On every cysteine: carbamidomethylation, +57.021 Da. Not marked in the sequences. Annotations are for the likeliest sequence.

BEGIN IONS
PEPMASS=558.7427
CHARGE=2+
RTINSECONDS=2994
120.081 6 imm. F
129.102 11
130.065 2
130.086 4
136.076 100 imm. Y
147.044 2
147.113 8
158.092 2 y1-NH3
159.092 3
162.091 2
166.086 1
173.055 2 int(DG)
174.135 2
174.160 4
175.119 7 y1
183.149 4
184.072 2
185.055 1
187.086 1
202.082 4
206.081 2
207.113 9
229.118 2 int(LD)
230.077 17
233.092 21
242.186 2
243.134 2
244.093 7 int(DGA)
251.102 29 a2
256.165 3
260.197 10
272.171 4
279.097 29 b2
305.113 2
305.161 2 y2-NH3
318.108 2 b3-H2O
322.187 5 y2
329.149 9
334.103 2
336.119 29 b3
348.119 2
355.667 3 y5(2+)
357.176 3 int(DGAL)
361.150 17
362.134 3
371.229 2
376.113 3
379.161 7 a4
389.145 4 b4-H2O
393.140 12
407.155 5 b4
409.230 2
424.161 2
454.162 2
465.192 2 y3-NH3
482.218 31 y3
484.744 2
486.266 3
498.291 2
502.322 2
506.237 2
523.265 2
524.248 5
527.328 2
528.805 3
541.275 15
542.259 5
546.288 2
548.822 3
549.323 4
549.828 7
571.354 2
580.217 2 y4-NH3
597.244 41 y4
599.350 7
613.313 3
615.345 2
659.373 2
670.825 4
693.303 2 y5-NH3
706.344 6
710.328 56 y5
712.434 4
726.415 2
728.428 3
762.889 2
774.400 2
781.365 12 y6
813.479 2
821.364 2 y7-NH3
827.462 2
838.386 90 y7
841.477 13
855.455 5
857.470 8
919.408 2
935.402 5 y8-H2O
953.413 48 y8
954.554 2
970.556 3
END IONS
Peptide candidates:
1. YDGALDCFR, 99%
Modified residues: only the fixed ones
Calculated monoisotopic mass: 1115.4706 Da
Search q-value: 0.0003
Observed mass: 1115.471 Da

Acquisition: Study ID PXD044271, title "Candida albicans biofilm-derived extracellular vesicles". The origin of the sample is Candida albicans. Proteomic identification of proteins carried by extracellular vesicles isolated from 48-h biofilms of Candida albicans, used to study the vesicles' roles in caspofungin tolerance, biofilm detachment and proteolytic activity. The deposited run covers vesicles from strain SC5314. The sample: strain: SC5314; material: biofilm-derived extracellular vesicles; medium: RPMI 1640 with HEPES; time: 48 h biofilm growth. Digestion: trypsin. Which instrument? Q Exactive HF.